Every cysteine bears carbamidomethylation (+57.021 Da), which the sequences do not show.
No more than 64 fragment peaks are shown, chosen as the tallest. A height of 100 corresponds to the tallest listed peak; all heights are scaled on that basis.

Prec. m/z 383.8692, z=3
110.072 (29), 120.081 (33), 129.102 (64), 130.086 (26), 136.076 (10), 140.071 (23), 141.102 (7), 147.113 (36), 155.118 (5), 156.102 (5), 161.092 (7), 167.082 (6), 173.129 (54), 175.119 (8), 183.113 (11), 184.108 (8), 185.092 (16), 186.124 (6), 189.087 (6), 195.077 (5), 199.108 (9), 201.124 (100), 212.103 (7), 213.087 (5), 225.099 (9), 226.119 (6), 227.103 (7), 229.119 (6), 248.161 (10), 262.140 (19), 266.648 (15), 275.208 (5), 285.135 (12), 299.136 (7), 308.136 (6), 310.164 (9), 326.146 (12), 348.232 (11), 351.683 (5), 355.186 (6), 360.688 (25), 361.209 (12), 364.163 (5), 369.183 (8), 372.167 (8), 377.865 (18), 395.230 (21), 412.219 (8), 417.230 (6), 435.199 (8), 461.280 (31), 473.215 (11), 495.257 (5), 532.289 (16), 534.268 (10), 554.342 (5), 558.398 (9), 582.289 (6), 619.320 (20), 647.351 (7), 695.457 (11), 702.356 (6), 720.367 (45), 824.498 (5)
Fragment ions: y1 at 147.11; y2 at 248.16; y3 at 395.23; y4 at 532.29; y4(2+) at 266.65; y5 at 619.32; y5(2+) at 310.16; y6 at 720.37; y6(2+) at 360.69; y7(2+) at 417.23; y1-18 at 129.10; y1-17 at 130.09; y6-18 at 702.36; y6-18(2+) at 351.68; b2-18 at 212.10; b2-17 at 213.09; b3-18 at 299.14; b4-18 at 412.22; b7-18(2+) at 369.18; precursor-18(3+) at 377.87; internal TSH-18 at 308.14; internal TSH at 326.15; internal SHF at 372.17; internal TSHF at 473.22; Imm-H at 110.07; Imm-F at 120.08
Match: QTSITSHFTK (confidence 0.99)
Mods: none | Monoisotopic mass: 1148.5826 Da | Share of listed intensity explained: 49% | Backbone bonds with an ion: 7 of 9 | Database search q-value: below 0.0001 | Measured neutral mass: 1148.586 Da

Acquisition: The sample was prepared from Cricetulus griseus. Sample details: strain: CHO-K1GS (non-antibody producing); material: cell pellet; medium: CD FortiCHO with 4 mM L-glutamine; treatment: cycloheximide before harvest; dose: 100 µg/ml for 5 min; time: 96 h (exponential phase). Proteolysis was carried out with trypsin. Note that the data were acquired on Orbitrap Eclipse with HCD fragmentation.